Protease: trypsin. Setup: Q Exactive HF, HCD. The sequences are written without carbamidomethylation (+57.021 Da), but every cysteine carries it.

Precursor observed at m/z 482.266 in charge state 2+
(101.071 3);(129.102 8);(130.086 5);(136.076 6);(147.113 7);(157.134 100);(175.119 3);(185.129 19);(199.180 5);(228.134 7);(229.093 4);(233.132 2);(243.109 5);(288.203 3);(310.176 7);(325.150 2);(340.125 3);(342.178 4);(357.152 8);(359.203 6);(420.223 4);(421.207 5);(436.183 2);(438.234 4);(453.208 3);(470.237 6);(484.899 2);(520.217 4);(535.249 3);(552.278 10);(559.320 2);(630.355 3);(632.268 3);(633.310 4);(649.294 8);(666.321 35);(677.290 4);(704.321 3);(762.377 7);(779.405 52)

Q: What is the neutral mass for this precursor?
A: Computed: 962.517 Da. Method: (m/z − 1.00728) × 2.

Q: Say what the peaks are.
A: 147.11: y1+, 310.18: y2+, 438.23: y3+, 552.28: y4+, 666.32: y5+, 779.41: y6+, 185.13: b2+, 129.10: y1-H2O+, 130.09: y1-NH3+, 420.22: y3-H2O+, 421.21: y3-NH3+, 535.25: y4-NH3+, 649.29: y5-NH3+, 325.15: y5-NH3++, 762.38: y6-NH3+, 157.13: a2+, 228.13: internal IN, 229.09: internal NN, 243.11: internal NQ, 342.18: internal INN, 357.15: internal NNQ, 470.24: internal INNQ, 520.22: internal NNQY, 101.07: immonium Q, 136.08: immonium Y

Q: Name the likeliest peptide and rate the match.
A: AIINNQYK (confidence 99%)

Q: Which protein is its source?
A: Protein ABA DEFICIENT 4, chloroplastic (ABA4, Q8LFP9, Arabidopsis thaliana), residues 213 to 220; it is shared, with other genes numbering 2.

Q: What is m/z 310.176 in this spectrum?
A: m/z 310.176, ion y2+, the last 2 residues (YK), charge 1+.